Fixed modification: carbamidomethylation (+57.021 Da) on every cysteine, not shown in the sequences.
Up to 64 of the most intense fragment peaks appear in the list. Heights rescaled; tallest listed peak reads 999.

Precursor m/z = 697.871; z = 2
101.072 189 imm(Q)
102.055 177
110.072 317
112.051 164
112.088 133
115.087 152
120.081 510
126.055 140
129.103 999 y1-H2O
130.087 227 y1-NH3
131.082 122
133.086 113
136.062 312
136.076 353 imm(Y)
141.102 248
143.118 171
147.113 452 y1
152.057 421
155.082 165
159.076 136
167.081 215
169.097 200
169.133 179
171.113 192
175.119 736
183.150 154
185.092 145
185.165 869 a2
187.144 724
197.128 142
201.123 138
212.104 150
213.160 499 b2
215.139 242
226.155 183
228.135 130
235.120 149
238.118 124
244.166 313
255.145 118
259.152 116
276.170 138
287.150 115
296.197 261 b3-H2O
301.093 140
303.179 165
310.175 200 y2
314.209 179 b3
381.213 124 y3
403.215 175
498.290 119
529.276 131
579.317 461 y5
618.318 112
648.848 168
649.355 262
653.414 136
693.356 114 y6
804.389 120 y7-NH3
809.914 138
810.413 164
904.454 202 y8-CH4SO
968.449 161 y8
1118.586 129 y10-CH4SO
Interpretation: IVTIM[Oxidation]QNPTAYK
How sure: 99%
Molecular formula: C62H103N15O19S | Calculated mass: 1393.7275 Da | Explained intensity: 37% | Backbone bonds with an ion: 8 of 11 | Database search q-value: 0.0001 | Source protein: 40S ribosomal protein S18 (NCU00475, Q7RXX0) | Location: 69-80 | Species: Neurospora crassa | Neutral mass: 1393.727 Da

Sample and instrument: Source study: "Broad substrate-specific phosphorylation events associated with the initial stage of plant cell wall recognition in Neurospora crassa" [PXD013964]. Sample organism: Neurospora crassa. Mycelia lysed, reduced, alkylated, trypsin digested, C18 desalted; 200 µg peptides enriched for phosphopeptides by Fe3+-NTA IMAC; label-free LC-MS/MS on Q Exactive (HF) for global and phospho-proteome. Sample conditions: strain: FGSC 2489; genotype: wild type; medium: Vogel's salts, pre-grown on 2% sucrose; treatment: cellobiose; dose: 0.5%; time: 2 minute; extract: IMAC phosphopeptide enrichment. Protein digestion was performed with trypsin.